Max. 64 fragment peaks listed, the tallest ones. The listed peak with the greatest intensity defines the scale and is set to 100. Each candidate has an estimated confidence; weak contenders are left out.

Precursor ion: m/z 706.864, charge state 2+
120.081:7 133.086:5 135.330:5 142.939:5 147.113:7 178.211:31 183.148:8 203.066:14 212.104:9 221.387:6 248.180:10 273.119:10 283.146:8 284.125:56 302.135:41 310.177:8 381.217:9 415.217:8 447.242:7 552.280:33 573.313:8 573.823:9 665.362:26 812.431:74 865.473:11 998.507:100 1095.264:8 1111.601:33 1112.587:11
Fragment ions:
mz,ion
147.113,y1
310.177,y2
381.217,y3
552.280,y5
665.362,y6
812.431,y7
998.507,y8
1111.601,y9
203.066,b2
302.135,b3
415.217,b4
284.125,b3-H2O
447.242,int LWF
120.081,imm(F)
Peptide candidates:
  DSVLWFLGNAYK, 99%
Modifications: none
Calculated monoisotopic mass: 1411.7136 Da
Organism: Trichoplusia ni
Observed mass: 1411.713 Da

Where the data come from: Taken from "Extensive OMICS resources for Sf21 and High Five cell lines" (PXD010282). Species listed for the study: Spodoptera frugiperda and Trichoplusia ni. Proteolytic enzyme: trypsin. The peak lists were processed by MaxQuant, which moves fragments of known charge to their 1+ m/z.